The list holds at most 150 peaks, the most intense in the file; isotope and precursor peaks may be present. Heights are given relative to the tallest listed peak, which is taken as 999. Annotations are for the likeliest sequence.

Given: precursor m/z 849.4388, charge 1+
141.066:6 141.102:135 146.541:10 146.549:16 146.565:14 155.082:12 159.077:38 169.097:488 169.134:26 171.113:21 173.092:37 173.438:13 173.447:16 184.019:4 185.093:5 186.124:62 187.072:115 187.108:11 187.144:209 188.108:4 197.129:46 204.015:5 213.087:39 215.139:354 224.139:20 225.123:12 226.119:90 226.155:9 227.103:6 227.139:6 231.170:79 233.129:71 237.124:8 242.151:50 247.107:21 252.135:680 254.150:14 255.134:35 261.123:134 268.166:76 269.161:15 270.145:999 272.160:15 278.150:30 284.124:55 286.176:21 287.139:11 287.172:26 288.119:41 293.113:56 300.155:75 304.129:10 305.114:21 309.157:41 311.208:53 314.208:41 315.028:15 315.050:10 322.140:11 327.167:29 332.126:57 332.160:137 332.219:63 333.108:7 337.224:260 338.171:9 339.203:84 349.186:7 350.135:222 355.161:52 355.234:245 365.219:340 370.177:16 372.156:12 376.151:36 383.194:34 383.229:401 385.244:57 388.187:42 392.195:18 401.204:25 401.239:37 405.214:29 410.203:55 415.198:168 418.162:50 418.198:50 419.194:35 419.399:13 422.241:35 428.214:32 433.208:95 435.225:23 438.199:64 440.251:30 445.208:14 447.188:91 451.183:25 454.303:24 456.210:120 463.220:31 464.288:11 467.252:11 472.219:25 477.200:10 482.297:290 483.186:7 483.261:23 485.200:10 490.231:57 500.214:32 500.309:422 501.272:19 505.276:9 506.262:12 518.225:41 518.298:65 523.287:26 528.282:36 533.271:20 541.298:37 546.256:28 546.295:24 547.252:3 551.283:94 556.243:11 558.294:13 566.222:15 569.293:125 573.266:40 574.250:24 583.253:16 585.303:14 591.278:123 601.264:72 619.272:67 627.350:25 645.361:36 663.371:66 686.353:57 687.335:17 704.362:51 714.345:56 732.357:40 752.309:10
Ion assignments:
y(2) +LV	231.170
y(3) +T	332.219
y(5) +PA	500.309
y(6) +Y	663.371
b(2) +GE	187.072
b(3) +Y	350.135
b(4) +P	447.188
b(5) +A	518.225
b(6) +T	619.272
b(7) +L	732.357
y(3)-H2O	314.208
y(4)-H2O	385.244
y(5)-H2O	482.297
y(6)-H2O	645.361
b(5)-H2O	500.214
b(6)-H2O	601.264
b(7)-H2O	714.345
a(2)	159.077
a(3)	322.140
a(4)	419.194
a(5)	490.231
a(6)	591.278
a(7)	704.362
Call: GEYPATLV
Probability: 0.99
Other possibilities: none in contention
Molecular formula: C39H60N8O13
Calculated mass: 848.4280 Da
Intensity explained: 21%
Neutral mass: 848.432 Da

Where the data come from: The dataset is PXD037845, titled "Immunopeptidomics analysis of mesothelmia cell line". The sample is from Homo sapiens. No protease was added before measurement. Tandem mass spectra were obtained on Orbitrap Fusion.